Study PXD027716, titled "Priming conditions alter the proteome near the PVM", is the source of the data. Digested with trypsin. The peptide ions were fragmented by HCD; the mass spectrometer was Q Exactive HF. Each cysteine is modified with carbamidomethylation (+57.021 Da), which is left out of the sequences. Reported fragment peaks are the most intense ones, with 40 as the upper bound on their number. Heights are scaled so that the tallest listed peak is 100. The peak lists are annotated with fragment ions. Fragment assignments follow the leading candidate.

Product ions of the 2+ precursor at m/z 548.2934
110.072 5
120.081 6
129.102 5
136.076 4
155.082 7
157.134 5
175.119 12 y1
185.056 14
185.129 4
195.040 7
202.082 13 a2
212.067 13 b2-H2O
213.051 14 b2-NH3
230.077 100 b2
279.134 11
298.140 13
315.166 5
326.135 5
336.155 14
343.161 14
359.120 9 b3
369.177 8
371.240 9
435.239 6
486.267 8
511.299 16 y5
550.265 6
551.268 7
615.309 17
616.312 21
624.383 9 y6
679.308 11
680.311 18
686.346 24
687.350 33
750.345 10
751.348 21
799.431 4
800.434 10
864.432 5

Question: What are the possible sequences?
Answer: DNEILPPAAR
P(correct): 99%
Close rivals: none
Probable co-eluting peptide: DNLAEDIM[Oxidation]R, charge 2, m/z 546.75; its peaks: b3 = 343.161, y3 = 435.239, y4 = 550.265, y5 = 679.308, y6 = 750.345